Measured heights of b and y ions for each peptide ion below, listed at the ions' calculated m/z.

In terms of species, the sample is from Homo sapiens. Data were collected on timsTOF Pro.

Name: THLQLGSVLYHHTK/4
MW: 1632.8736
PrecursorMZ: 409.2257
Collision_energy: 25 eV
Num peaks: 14
239.114 702 b2
248.160 462 y2
343.174 405 y5^2
352.198 933 b3
385.219 694 y3
399.716 999 y6^2
449.251 396 y7^2
480.257 578 b4
521.277 553 y9^2
522.278 91 y4
685.342 702 y5
737.394 223 b7
798.426 305 y6
897.494 305 y7

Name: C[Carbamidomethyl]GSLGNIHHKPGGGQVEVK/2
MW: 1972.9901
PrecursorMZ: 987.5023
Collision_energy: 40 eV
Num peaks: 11
474.292 256 y4
589.240 523 b6
659.372 314 y6
702.324 558 b7
773.415 116 y8
839.383 999 b8
870.468 128 y9
998.563 441 y10
1135.622 290 y11
1272.681 116 y12
1500.712 290 b15

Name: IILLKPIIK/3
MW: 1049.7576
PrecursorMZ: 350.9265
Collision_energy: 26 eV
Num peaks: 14
227.175 151 b2
235.670 313 y4^2
260.197 353 y2
340.259 102 b3
356.260 162 y6^2
373.281 341 y3
453.344 236 b4
469.344 256 y8^2
470.334 999 y4
581.438 125 b5
598.429 191 y5
678.491 142 b6
711.513 85 y6
824.597 216 y7

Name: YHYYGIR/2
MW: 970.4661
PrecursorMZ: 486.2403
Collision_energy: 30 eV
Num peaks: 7
288.203 130 y2
301.130 343 b2
345.224 202 y3
464.193 146 b3
508.288 194 y4
671.351 999 y5
808.410 93 y6

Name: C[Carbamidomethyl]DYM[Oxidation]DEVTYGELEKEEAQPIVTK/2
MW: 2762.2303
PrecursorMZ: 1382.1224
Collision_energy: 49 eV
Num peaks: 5
557.366 938 y5
685.424 390 y6
830.233 366 b6
929.302 999 b7
1193.413 305 b9